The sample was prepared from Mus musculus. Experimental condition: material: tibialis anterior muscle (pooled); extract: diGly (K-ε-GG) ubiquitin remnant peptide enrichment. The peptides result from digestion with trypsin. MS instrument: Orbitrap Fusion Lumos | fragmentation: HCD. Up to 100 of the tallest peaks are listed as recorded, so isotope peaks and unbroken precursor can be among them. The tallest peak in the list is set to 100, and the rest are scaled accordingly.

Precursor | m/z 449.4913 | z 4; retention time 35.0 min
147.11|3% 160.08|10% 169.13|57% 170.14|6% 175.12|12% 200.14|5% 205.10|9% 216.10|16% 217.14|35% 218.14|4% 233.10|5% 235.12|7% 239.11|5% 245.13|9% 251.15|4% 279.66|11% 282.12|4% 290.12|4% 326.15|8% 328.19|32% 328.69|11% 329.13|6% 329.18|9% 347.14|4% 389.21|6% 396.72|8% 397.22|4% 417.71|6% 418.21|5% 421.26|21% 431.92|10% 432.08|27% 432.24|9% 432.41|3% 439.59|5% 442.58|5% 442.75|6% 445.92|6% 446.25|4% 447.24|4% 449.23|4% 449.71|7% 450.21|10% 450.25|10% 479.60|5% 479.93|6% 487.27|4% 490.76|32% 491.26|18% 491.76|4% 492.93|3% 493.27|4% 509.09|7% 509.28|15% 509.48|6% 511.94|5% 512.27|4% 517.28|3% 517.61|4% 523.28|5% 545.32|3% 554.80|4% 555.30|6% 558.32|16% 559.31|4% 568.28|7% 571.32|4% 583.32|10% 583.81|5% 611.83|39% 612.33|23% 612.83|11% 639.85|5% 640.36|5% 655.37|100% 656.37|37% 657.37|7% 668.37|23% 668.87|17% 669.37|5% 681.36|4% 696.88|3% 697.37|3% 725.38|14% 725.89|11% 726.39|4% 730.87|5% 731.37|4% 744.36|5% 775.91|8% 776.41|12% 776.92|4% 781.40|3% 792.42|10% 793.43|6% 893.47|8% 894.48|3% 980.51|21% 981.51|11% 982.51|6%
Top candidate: LMTNLK[GG]STHPHFVR
Confidence: 99%
Modifications: a diglycine remnant of ubiquitin on K6
Formula: C79H127N25O21S
Matched intensity: 68%
Protein: Myosin-4 (Myh4, Q5SX39)
Protein positions: 662-675
Measured neutral mass: 1793.936 Da
Residues the ladder does not order: L1-M2, F12-V13
Labelled peaks: 175.12 is y1 | 205.10 is internal-MT-CO | 216.10 is internal-TN | 217.14 is a2 | 218.14 is a2 13C | 233.10 is internal-MT | 235.12 is internal-HP | 239.11 is internal-TH | 245.13 is b2 | 279.66 is y4²⁺ | 326.15 is internal-STH | 328.19 is y5²⁺ | 328.69 is y5²⁺ 13C | 329.13 is internal-MTN-H2O | 329.18 is internal-TNL | 347.14 is internal-MTN | 396.72 is y6²⁺ | 397.22 is y6²⁺ 13C | 421.26 is y3 | 445.92 is y10³⁺ | 446.25 is y10³⁺ 13C | 447.24 is y7²⁺ | 490.76 is y8²⁺ | 491.26 is y8²⁺ 13C | 491.76 is y8²⁺ 13C2 | 493.27 is b8-H2O²⁺ | 517.61 is y12³⁺ | 555.30 is b5-H2O | 558.32 is y4 | 568.28 is internal-K[GG]STH | 571.32 is internal-TNLK[GG] | 611.83 is y9²⁺ | 612.33 is y9²⁺ 13C | 612.83 is y9²⁺ 13C2 | 655.37 is y5 | 656.37 is y5 13C | 657.37 is y5 13C2 | 668.37 is y10²⁺ | 668.87 is y10²⁺ 13C | 669.37 is y10²⁺ 13C2 | 725.38 is y11²⁺ | 725.89 is y11²⁺ 13C | 726.39 is y11²⁺ 13C2 | 775.91 is y12²⁺ | 776.41 is y12²⁺ 13C | 776.92 is y12²⁺ 13C2 | 792.42 is y6 | 793.43 is y6 13C | 893.47 is y7 | 894.48 is y7 13C | 980.51 is y8 | 981.51 is y8 13C | 982.51 is y8 13C2